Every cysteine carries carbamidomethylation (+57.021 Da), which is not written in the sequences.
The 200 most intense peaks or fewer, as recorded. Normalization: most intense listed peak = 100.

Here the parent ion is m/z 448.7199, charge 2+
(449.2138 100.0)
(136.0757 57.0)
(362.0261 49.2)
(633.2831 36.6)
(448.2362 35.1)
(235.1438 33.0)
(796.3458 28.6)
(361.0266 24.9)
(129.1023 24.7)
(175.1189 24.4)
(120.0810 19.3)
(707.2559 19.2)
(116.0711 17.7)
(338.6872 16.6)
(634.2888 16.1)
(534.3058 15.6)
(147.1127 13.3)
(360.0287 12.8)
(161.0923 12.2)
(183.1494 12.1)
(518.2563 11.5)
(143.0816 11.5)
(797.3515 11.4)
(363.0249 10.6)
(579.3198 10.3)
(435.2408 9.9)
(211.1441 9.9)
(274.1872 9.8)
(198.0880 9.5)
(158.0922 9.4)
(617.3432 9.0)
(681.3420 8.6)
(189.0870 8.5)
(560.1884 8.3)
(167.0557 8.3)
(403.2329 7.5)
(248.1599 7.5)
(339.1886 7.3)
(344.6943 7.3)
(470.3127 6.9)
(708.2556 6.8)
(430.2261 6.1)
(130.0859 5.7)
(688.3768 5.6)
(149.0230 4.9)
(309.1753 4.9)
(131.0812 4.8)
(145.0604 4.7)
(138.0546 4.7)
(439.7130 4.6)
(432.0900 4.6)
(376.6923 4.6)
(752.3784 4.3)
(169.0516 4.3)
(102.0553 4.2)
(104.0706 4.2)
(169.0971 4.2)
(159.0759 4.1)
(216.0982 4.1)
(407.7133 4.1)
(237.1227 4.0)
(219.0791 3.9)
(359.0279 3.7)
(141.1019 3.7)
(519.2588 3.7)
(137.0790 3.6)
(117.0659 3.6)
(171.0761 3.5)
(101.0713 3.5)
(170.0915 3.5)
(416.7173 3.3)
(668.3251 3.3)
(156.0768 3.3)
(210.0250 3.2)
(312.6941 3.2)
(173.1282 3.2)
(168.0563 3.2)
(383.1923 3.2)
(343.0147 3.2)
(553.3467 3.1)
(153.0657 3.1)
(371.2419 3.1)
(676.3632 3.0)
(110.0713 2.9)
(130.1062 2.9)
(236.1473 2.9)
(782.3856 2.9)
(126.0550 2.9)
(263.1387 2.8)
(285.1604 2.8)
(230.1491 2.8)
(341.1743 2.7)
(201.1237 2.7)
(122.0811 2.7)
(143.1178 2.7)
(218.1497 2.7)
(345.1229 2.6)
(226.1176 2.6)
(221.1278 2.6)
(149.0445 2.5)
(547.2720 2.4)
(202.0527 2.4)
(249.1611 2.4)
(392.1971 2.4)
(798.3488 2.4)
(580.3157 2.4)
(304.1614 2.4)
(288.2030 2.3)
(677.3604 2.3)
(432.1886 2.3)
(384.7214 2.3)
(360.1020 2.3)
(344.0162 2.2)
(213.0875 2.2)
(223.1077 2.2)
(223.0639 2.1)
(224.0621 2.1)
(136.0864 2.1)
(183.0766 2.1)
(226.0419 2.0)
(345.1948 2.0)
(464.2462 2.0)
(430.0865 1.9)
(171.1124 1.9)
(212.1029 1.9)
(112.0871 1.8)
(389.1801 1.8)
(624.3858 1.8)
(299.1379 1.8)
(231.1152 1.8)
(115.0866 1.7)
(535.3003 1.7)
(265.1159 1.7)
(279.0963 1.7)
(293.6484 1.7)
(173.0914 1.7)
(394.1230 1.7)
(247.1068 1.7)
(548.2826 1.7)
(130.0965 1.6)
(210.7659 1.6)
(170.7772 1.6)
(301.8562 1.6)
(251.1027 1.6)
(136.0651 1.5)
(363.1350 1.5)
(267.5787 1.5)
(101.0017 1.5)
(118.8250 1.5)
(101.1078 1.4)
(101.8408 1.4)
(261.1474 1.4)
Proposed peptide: GSAM[Oxidation]VM[Oxidation]IR
Certainty: 0.90
Next best: none
Formula: C35H65N11O12S2
Intensity explained: 14%
Bonds covered: 6 of 7
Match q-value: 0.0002
Precursor neutral mass: 895.425 Da
Residues whose order the peaks leave open: G1-S2
Marked peaks: 175.1189 y1 | 288.2030 y2 | 435.2408 y3 | 534.3058 y4 | 681.3420 y5 | 341.1743 y5 2+ | 752.3784 y6 | 376.6923 y6 2+ | 145.0604 b2 | 216.0982 b3 | 363.1350 b4 | 158.0922 y1-NH3 | 371.2419 y3-CH4SO | 617.3432 y5-CH4SO | 309.1753 y5-CH4SO 2+ | 688.3768 y6-CH4SO | 344.6943 y6-CH4SO 2+ | 198.0880 b3-H2O | 345.1229 b4-H2O | 117.0659 a2 | 416.7173 prec-CH4SO 2+ | 439.7130 prec-H2O 2+ | 112.0871 Imm-R-NH3 | 345.1948 y6-CH4SO 2+ iso1

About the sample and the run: Source organism: Marchantia polymorpha. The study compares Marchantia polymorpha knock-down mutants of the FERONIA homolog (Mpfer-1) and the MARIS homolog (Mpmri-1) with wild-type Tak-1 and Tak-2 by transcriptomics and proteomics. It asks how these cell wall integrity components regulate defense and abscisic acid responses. Conditions of this sample: run type: fraction series; material: thallus with rhizoids; pooled conditions: Tak-1, Tak-2, Mpfer-1, Mpmri-1; extract: strong cation exchange fractionation; fraction: SCX fraction 6. The proteins underwent trypsin digestion. The peptide ions were fragmented by HCD; the mass spectrometer was Q Exactive Plus.